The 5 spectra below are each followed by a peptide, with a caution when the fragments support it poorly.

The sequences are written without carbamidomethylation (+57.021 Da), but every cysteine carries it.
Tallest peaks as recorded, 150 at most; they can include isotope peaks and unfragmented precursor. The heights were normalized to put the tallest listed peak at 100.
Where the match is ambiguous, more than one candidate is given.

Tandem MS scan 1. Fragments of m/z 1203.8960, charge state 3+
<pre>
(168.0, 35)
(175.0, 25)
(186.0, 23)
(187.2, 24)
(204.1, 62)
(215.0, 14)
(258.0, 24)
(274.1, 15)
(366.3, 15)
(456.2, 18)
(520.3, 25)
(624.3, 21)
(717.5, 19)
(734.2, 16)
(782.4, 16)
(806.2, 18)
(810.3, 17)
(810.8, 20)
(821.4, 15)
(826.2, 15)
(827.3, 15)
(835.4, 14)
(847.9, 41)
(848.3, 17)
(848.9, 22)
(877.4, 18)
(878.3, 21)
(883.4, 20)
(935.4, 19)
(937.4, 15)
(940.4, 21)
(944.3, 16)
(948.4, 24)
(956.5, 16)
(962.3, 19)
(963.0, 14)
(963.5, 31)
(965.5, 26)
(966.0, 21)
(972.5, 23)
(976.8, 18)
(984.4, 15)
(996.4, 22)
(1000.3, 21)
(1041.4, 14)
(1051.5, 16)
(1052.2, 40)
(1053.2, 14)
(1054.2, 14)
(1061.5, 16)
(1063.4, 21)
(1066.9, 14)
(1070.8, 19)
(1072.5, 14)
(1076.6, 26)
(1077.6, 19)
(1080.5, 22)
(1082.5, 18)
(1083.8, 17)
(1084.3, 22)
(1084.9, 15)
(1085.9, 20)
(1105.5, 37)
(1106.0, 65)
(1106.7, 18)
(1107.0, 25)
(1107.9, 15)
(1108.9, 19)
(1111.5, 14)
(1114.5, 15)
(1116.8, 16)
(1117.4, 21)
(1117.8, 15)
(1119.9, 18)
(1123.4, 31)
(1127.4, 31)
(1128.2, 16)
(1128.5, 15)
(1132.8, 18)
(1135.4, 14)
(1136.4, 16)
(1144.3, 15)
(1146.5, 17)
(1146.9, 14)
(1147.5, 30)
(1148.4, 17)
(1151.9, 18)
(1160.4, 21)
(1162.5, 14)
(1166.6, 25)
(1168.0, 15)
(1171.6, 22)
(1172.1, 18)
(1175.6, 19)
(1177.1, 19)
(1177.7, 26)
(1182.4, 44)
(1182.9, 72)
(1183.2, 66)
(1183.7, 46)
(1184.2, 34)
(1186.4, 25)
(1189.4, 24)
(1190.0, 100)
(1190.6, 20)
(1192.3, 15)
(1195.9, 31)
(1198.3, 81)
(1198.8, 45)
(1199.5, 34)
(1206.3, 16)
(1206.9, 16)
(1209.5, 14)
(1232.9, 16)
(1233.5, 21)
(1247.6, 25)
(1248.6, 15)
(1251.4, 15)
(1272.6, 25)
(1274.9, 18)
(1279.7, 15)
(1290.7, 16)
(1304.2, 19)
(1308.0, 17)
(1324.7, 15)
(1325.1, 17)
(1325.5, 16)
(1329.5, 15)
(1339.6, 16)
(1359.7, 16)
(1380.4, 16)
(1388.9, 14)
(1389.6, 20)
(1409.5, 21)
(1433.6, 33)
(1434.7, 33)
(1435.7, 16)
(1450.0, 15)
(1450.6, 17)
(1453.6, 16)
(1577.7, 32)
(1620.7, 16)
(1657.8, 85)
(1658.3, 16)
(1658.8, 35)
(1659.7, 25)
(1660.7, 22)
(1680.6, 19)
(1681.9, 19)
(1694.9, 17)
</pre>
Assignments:
y1 +R	175.0
y6	520.3
y8 +TI	734.2
y9 +T	835.4
y10 +H	972.5
y12 +TS	1160.4
y13 +S	1247.6
y15 +SV	1433.6
y20^2	965.5
y31^2	1577.7
y31^3	1052.2
b2 +TL	215.0
b15	1680.6
b22^2	1182.4
a2	187.2
b21^2 or y33^3	1132.8
p-H2O^3	1198.3
y13 isotope	1248.6
y15 isotope	1434.7
Proposed sequence: TLLEGEE(+14.02)SRM(+15.99)SGECAPNVSVSVSTSHTTISGGGSR
Assignment confidence: 0.10
Other candidates: TLLEGE(+14.02)ESRM(+15.99)SGECAPNVSVSVSTSHTTISGGGSR (0.10); TLLEGEESRM(+15.99)SGE(+14.02)CAPNVSVSVSTSHTTISGGGSR (0.10); TLLEGEESR(+14.02)M(+15.99)SGECAPNVSVSVSTSHTTISGGGSR (0.05)
Positional isomers that this scan does not fully resolve.

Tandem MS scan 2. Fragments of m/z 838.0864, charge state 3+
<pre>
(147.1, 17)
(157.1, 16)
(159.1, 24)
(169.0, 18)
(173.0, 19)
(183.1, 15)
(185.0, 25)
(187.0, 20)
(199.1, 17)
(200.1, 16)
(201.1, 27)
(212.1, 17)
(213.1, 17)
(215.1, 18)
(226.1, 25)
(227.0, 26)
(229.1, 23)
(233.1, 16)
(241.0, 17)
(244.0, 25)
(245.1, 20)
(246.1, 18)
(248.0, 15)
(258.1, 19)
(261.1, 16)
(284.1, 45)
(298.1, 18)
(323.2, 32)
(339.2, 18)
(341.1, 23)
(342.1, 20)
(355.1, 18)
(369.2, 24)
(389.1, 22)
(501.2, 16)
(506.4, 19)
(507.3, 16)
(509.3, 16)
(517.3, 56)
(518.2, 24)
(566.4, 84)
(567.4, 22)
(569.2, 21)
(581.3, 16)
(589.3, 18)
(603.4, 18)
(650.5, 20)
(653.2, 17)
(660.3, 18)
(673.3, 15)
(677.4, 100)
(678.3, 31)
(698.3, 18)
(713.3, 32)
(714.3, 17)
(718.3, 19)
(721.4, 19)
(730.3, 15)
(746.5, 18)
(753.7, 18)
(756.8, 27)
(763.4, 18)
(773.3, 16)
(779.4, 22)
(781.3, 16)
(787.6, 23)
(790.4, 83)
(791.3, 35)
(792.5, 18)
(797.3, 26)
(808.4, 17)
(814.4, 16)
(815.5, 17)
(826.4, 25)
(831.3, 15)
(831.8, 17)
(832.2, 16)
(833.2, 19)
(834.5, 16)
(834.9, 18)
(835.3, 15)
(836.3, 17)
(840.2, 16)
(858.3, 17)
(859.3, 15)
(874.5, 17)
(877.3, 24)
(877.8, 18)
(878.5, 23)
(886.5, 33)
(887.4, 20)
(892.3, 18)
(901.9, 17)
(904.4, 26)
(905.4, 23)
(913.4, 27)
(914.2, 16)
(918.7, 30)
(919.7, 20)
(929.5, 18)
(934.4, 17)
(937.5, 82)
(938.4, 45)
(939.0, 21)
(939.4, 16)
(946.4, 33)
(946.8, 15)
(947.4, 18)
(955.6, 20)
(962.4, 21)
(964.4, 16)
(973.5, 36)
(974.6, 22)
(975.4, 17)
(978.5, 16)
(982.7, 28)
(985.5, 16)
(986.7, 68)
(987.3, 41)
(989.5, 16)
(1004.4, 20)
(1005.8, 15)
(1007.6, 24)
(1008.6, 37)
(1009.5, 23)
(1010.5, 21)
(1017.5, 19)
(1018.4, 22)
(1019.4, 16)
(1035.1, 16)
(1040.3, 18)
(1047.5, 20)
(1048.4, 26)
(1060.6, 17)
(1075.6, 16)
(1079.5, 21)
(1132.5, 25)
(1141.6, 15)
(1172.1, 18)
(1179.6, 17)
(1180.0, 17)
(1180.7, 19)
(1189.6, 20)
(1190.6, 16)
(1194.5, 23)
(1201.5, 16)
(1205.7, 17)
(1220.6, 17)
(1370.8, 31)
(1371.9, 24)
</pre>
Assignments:
y5	517.3
y6 +C	677.4
y7 +I	790.4
y8 +F	937.5
y9 +A	1008.6
y10 +A	1079.5
y11 +D	1194.5
y18^2	946.4
b2 +EV	229.1
b9	904.4
b10 +L	1017.5
b18^2	918.7
b21^2 +CPG	1075.6
b4-H2O	369.2
b9-H2O	886.5
y5 isotope	518.2
b9-H2O isotope	887.4
y8 isotope	938.4
y9 isotope	1009.5
Proposed sequence: EVGTPHGIILDSVDAAFICPGSSR(+14.02)
Assignment confidence: 0.80
Other candidates: -

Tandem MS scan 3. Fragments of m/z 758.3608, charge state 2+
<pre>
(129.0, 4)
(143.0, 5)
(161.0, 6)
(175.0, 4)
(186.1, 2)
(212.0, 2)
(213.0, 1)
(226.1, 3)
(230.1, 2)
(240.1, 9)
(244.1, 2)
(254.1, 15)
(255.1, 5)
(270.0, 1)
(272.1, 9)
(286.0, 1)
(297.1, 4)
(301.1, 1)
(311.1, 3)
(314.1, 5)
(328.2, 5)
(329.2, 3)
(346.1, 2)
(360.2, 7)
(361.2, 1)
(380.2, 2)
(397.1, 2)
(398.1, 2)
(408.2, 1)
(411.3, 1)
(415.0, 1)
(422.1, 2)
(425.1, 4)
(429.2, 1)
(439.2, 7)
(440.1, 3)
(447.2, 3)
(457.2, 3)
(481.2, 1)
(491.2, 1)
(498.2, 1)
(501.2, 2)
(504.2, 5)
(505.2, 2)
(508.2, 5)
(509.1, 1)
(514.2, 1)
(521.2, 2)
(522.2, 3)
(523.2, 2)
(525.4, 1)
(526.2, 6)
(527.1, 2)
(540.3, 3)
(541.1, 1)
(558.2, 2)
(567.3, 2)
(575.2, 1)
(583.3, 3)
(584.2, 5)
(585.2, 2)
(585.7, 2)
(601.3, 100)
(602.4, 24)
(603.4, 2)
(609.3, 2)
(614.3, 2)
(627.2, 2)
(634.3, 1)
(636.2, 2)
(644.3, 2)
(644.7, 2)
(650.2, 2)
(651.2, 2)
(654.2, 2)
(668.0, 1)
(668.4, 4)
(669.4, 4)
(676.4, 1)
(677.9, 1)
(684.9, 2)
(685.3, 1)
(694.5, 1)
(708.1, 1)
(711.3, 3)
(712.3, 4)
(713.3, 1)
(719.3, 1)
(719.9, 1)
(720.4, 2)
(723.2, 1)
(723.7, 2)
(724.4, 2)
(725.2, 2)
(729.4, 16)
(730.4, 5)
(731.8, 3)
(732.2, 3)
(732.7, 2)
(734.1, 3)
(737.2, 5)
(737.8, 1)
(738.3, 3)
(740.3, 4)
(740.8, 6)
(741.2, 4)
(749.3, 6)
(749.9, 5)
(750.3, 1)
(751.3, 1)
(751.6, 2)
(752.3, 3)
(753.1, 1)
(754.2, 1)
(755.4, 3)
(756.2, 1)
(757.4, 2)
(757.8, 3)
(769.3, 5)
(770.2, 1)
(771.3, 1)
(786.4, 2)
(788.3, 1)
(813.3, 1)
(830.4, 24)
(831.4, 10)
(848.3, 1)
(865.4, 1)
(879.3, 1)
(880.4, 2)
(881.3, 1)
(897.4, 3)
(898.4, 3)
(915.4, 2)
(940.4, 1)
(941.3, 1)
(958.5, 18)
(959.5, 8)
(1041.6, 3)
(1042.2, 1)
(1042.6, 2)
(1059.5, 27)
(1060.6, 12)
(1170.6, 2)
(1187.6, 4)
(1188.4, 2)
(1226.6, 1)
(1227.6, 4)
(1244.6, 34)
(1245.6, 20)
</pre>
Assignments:
y1 +R	175.0
y3 +GQ	360.2
y4 +S	447.2
y5 +G	504.2
y6 +P	601.3
y7 +Q	729.4
y8 +T	830.4
y9 +Q	958.5
y10 +T	1059.5
y11 +Q	1187.6
y12 +G	1244.6
b2 +E(+14.02)Q	272.1
b3 +G	329.2
b4 +Q	457.2
y6-H2O	583.3
y6-NH3	584.2
y7-NH3	712.3
y12-NH3	1227.6
b2-H2O	254.1
b3-H2O	311.1
b4-H2O	439.2
b5-H2O	540.3
b6-H2O	668.4
b7-H2O	769.3
b8-H2O	897.4
p-H2O^2	749.3
y3 isotope	361.2
y5 isotope	505.2
b5-H2O isotope	541.1
y6-NH3 isotope	585.2
y6 isotope	602.4
y7-NH3 isotope	713.3
y7 isotope	730.4
b7-H2O isotope	770.2
y8 isotope	831.4
y9 isotope	959.5
y10 isotope	1060.6
y11 isotope	1188.4
y12 isotope	1245.6
Proposed sequence: E(+14.02)QGQTQTQPGSGQR
Assignment confidence: 0.90
Other candidates: -
Bond coverage: 11 of 13
Source protein: Cornulin (CRNN, Q9UBG3)
Protein's organism: Homo sapiens
Order not shown by the fragments: E1-Q2, G12-Q13

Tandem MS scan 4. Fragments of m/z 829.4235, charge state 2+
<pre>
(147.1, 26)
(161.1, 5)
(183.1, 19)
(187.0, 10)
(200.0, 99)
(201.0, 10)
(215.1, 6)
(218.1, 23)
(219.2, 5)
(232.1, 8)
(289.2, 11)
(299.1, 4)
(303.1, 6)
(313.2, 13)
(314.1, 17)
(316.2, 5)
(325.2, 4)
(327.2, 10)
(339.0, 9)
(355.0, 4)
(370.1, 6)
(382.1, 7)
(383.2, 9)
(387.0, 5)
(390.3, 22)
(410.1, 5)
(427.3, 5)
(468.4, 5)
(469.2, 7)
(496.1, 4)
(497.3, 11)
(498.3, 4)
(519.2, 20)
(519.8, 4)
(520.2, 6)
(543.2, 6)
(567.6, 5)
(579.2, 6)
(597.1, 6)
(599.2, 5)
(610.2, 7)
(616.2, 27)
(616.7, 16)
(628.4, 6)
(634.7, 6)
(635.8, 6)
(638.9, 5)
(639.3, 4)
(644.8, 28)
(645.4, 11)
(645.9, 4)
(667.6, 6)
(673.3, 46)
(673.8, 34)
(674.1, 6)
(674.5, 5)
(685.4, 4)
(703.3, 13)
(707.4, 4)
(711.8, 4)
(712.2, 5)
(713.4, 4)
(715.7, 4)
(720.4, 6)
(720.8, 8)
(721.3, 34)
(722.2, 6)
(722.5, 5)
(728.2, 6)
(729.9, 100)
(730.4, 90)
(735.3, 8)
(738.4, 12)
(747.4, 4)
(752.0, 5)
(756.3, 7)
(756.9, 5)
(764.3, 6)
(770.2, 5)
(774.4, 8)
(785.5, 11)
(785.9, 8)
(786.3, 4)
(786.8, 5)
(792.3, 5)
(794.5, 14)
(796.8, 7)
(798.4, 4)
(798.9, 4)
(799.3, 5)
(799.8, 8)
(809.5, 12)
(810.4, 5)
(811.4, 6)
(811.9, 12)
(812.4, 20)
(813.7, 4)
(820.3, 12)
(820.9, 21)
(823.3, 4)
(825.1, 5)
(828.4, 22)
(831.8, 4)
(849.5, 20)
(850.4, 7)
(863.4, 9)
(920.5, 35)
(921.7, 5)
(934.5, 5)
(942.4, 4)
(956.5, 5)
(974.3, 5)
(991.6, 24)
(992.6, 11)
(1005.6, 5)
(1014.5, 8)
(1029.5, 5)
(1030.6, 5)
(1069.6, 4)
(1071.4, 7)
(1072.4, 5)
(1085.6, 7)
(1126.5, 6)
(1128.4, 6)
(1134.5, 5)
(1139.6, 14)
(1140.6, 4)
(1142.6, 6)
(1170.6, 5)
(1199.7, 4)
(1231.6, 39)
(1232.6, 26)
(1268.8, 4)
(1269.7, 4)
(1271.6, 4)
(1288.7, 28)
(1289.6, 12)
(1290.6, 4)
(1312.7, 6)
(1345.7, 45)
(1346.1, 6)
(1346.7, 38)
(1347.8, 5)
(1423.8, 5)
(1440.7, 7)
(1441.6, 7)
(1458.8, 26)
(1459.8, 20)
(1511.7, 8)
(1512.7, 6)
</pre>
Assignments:
y1 +K	147.1
y2 +A	218.1
y3 +A	289.2
y4 +T	390.3
y5 +E	519.2
y7 +SD	721.3
y8 +K	849.5
y9 +A	920.5
y10 +A	991.6
y12 +PE(+14.02)	1231.6
y12^2	616.7
y13 +G	1288.7
y13^2	644.8
y14 +G	1345.7
y14^2	673.3
y15 +L	1458.8
y15^2	729.9
b2 +AQ	200.0
b3 +L	313.2
b4 +G	370.1
b5 +G	427.3
b8 +PE(+14.02)A	738.4
b9 +A	809.5
b12 +KSD	1139.6
b13 +E	1268.8
b16 +TAA	1511.7
y7-H2O	703.3
b2-NH3	183.1
b8-H2O	720.4
b15-NH3	1423.8
a7	639.3
p-H2O^2	820.3
y7 isotope	722.2
b9 isotope	810.4
y8 isotope	850.4
y9 isotope	921.7
y10 isotope	992.6
b12 isotope	1140.6
y12 isotope	1232.6
y13 isotope	1289.6
y15 isotope	1459.8
b16 isotope	1512.7
Proposed sequence: AQLGGPE(+14.02)AAKSDETAAK
Assignment confidence: 0.90
Other candidates: -
Bond coverage: 13 of 16
Source protein: Heat shock protein beta-1 (HSPB1, P04792)
Protein's organism: Homo sapiens
Order not shown by the fragments: A1-Q2, P6-E7, S11-D12

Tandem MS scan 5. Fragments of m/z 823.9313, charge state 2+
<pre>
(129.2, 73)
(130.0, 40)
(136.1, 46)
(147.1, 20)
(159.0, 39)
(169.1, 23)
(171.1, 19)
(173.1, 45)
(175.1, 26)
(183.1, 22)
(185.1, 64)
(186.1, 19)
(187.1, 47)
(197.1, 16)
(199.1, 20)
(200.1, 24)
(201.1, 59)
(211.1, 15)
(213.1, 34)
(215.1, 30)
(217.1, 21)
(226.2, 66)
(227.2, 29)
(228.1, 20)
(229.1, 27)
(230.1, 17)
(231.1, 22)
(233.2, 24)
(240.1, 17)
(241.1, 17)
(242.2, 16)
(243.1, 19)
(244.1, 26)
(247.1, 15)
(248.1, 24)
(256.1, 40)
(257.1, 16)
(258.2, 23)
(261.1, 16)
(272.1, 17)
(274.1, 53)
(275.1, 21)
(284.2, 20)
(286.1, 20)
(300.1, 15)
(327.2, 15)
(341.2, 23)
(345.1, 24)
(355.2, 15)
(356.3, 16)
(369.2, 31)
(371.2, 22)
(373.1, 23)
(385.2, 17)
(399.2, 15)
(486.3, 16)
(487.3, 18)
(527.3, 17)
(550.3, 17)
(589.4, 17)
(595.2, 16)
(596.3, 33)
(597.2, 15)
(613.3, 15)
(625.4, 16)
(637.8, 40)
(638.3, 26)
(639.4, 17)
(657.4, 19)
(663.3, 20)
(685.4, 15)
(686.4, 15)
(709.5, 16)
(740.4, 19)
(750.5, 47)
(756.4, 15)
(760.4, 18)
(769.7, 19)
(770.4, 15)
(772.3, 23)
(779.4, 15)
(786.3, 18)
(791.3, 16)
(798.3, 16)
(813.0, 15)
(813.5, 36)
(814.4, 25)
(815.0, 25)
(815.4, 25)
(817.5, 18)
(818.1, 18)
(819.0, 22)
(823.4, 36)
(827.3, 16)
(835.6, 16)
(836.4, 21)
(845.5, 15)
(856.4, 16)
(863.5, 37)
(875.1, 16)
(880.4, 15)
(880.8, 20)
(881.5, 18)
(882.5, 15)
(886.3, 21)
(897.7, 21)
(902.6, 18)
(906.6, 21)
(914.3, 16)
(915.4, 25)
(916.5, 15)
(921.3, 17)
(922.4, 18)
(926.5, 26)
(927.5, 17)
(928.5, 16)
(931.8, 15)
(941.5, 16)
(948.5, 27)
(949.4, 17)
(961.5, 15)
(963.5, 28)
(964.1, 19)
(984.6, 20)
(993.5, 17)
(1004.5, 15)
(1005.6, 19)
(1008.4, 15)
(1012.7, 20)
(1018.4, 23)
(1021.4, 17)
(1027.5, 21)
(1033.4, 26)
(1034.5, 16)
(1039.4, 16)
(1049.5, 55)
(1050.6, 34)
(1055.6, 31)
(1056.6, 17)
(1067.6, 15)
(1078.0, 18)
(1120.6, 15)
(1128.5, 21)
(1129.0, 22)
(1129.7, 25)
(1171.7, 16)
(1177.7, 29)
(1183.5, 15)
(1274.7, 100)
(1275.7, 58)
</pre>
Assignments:
y1 +R	175.1
y4 +MTE(+14.02)	550.3
y5 +I	663.3
y6 +S	750.5
y7 +I	863.5
y8 +W	1049.5
y9 +K	1177.7
y10 +P	1274.7
y10^2	637.8
b3 +GTD	274.1
b4 +V	373.1
b9	984.6
y7-H2O	845.5
b3-H2O	256.1
b4-H2O	355.2
a4	345.1
p-H2O^2	815.0
y8 isotope	1050.6
y10 isotope	1275.7
Proposed sequence: GTDVPKWISIMTE(+14.02)R
Assignment confidence: 0.80
Other candidates: -

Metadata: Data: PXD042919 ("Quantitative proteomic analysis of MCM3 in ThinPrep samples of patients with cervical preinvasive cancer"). Taxonomy: Homo sapiens. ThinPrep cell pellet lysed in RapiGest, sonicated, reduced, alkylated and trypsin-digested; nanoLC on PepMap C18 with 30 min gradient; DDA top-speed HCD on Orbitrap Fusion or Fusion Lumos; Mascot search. Cleaved with trypsin. Expect fragment mass errors of up to 0.5 m/z.